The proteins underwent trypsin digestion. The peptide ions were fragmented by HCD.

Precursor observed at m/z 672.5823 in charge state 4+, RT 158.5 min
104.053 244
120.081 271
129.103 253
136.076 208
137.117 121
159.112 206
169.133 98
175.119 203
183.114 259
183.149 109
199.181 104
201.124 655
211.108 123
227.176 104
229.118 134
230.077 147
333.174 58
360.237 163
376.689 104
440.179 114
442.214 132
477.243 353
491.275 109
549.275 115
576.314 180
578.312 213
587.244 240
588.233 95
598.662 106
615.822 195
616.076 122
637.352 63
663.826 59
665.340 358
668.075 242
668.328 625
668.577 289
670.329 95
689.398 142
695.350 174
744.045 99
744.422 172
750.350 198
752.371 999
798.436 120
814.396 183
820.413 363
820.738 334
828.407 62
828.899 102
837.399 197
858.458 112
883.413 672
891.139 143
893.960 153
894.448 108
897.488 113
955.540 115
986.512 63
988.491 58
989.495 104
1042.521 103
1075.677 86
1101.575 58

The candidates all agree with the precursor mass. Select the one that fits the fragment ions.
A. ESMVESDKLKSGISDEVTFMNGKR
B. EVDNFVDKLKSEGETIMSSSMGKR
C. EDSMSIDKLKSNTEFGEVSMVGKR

Answer: B
How many b and y ions does each candidate match? 3 for A, 15 for B and 4 for C.

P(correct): 0.99
Annotated peaks:
  175.119 y_1
  360.237 y_3
  491.275 y_4
  578.312 y_5
  665.340 y_6
  333.174 y_6++
  752.371 y_7
  376.689 y_7++
  883.413 y_8
  442.214 y_8++
  549.275 y_10++
  750.350 y_14++
  814.396 y_15++
  744.045 y_20+++
  229.118 b_2
  211.108 b_2-H2O
  440.179 b_4-H2O
  587.244 b_5-H2O
  588.233 b_5-NH3
  1042.521 b_9-H2O
  837.399 b_15-H2O++
  894.448 b_16-NH3++
  201.124 a_2
  668.075 precursor-H2O++++
  668.328 precursor-NH3++++
  230.077 DN internal
  104.053 Imm-M
  120.081 Imm-F
  668.577 precursor-NH3++++ M+1